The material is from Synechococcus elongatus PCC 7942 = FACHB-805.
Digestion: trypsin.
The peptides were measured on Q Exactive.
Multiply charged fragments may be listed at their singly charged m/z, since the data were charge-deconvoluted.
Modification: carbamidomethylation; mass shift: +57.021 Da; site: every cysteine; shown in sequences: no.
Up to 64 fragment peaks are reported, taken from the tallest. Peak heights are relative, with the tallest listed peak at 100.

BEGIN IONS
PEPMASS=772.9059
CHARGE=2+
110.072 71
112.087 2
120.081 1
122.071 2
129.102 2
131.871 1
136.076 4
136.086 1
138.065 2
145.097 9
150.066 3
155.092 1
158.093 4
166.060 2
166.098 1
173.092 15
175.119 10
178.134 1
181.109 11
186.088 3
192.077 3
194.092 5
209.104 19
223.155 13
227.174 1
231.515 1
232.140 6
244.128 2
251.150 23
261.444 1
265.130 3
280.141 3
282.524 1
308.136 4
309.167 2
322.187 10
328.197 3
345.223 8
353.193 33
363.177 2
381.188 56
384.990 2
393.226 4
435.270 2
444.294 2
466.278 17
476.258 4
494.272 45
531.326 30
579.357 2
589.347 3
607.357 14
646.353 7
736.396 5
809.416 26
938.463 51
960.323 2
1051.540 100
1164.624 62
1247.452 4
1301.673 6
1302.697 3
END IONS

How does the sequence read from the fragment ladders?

The precursor ion (m/z 772.9059, charge 2+) has a neutral mass of 1543.797 Da.

The y ions, taken from the C-terminus, build up from water plus a proton (19.018):
y1 175.119: +156.101 = R
y2 232.140: +57.021 = G
y3 345.223: +113.083 = L/I
y4 444.294: +99.071 = V
y5 531.326: +87.032 = S
y6 646.353: +115.027 = D
y7 809.416: +163.063 = Y
y8 938.463: +129.047 = E
y9 1051.540: +113.077 = L/I
y10 1164.624: +113.084 = L/I
y11 1301.673: +137.049 = H
Last y ion to MH+: 243.13 = maybe D + K, or R + S; order not shown

b ladder, starting at 1.007 for a proton, read from the N-terminus:
b2 173.092: +172.085 = maybe A + T; order not shown
b3 244.128: +71.036 = A
b4 381.188: +137.060 = H
b5 494.272: +113.084 = L/I
b6 607.357: +113.085 = L/I
b7 736.396: +129.039 = E

So far the sequence reads <gap 172.085>AHLLEYDSVLGR, with masses in place of the unread parts. L = Leu or Ile.

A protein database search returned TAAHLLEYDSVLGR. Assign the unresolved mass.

172.085 = TA (calculated 172.085)
The peptide's calculated mass is 1543.799 Da.

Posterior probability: 99%
Assigned peaks: 1051.540 y9+; 110.072 immonium H; 1164.624 y10+; 381.188 b4+; 938.463 y8+; 494.272 b5+; 353.193 a4+; 531.326 y5+; 809.416 y7+; 251.150 internal HL; 209.104 internal AH; 466.278 a5+; 173.092 b2+; 607.357 b6+; 223.155 internal HL-CO; 181.109 internal AH-CO; 322.187 internal AHL; 175.119 y1+; 145.097 a2+; 345.223 y3+; 646.353 y6+; 232.140 y2+; 1301.673 y11+; 736.396 b7+; 158.093 y1-NH3+; 476.258 b5-H2O+; 136.076 immonium Y; 393.226 internal AAHL; 589.347 b6-H2O+; 328.197 y3-NH3+; 280.141 internal AAH; 363.177 b4-H2O+; 579.357 a6+; 244.128 b3+; 112.087 immonium R-NH3; 444.294 y4+; 435.270 internal AHLL; 227.174 internal LL